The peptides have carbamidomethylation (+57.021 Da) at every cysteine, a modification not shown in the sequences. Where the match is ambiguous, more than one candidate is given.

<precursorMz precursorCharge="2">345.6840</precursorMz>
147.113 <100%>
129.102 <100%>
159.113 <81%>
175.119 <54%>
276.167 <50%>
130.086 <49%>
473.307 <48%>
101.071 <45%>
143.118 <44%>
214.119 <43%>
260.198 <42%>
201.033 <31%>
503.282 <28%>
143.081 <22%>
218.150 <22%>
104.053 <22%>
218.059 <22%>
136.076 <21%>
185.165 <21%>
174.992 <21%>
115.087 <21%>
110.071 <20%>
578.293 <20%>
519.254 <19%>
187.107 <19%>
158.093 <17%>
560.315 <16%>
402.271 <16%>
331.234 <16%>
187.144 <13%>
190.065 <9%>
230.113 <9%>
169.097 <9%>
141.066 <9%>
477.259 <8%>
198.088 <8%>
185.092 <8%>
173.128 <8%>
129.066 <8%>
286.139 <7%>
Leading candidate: GCAAALK (firm)
Modifications: only the fixed ones; Molecular formula: C28H51N9O9S; Theoretical neutral mass: 689.3530 Da; Share of listed intensity explained: 39%; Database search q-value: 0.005; Measured neutral mass: 689.353 Da; Order taken from the database: G1-C2
Fragment matches:
129.102: y(1)-H2O
130.086: y(1)-NH3
147.113: y(1)
190.065: a(2)
214.119: AAA internal
218.059: b(2)
260.198: y(2)
331.234: y(3)
402.271: y(4)
473.307: y(5)

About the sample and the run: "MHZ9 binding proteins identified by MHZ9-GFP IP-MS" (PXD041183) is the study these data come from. The biological source of the sample is Oryza sativa. Recorded for this sample: material: etiolated seedlings; treatment: ethylene; dose: 10 μL/L; time: 8 h ethylene, 2-day-old seedlings; extract: GFP-Trap immunoprecipitation. Proteins were proteolysed with trypsin. The mass spectrometer used for acquisition was Q Exactive.